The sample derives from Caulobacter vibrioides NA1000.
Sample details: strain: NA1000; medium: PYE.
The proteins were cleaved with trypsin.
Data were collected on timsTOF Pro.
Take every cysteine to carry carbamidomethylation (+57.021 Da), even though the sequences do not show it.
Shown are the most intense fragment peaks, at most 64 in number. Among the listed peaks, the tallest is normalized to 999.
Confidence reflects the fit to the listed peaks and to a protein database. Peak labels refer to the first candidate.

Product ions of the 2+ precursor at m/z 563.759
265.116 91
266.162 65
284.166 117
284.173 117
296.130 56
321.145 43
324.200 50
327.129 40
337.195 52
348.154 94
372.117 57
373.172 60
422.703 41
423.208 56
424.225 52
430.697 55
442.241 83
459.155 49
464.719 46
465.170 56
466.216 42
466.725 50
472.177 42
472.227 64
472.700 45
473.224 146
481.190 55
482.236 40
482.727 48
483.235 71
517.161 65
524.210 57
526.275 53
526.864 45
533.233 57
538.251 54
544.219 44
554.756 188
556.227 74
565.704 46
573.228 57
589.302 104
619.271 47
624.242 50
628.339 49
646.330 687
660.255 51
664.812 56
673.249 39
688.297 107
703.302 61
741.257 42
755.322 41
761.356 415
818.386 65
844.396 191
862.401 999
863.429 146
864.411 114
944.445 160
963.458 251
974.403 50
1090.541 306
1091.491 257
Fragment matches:
ion	m/z
b2	265.116
y2-H2O	266.162
y2	284.173
y3-H2O	337.195
b3-H2O	348.154
y8-H2O 2+	422.703
y4-H2O	424.225
y4	442.241
y9-H2O 2+	473.224
b4	481.190
y9 2+	482.236
parent-H2O 2+	554.756
y5	589.302
y6	646.330
y7	761.356
y8-H2O	844.396
y8	862.401
y9	963.458
Assignment: YTTDGFSAHK
Estimated confidence: 0.99
Other contenders: -
PTMs: none
Monoisotopic mass: 1125.5091 Da
Share of listed intensity explained: 53%
Backbone bonds with an ion: 7 of 9
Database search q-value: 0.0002
Observed mass: 1125.503 Da
Peptide ends: one end was not made by the enzyme